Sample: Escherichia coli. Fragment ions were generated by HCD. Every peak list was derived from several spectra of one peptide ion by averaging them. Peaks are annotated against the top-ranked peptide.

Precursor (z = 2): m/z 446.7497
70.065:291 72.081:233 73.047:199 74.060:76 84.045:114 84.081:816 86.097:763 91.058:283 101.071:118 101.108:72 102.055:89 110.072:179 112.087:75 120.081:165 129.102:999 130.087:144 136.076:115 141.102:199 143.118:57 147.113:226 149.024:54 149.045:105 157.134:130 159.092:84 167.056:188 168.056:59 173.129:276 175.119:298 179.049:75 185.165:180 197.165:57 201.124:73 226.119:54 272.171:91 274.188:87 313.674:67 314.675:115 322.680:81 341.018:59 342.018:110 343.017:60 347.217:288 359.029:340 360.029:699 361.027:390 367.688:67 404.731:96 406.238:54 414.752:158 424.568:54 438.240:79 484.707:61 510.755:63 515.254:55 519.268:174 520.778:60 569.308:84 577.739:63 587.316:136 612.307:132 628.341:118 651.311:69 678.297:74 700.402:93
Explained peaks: y1 +R = 175.119, y5 = 651.311, y5-CH4SO = 587.316, y6-CH4SO = 700.402, a1 = 101.108, p-CH4SO^2 = 414.752, p-NH3^2 = 438.240, imm V = 72.081, imm T = 74.060, imm E-H2O = 84.045, imm K-NH3 = 84.081, imm L/I = 86.097, imm E = 102.055, imm R-NH3 = 112.087
Peptide call: KLM(+15.99)EVTR (probable, 90%)
Mods: oxidation on M3
Theoretical neutral mass: 891.4848 Da
Backbone bonds with an ion: 2 of 6
Protein: Peptide chain release factor RF3 (prfC, P0A7I4)
Order not shown by the fragments: K1-L2, M3-T6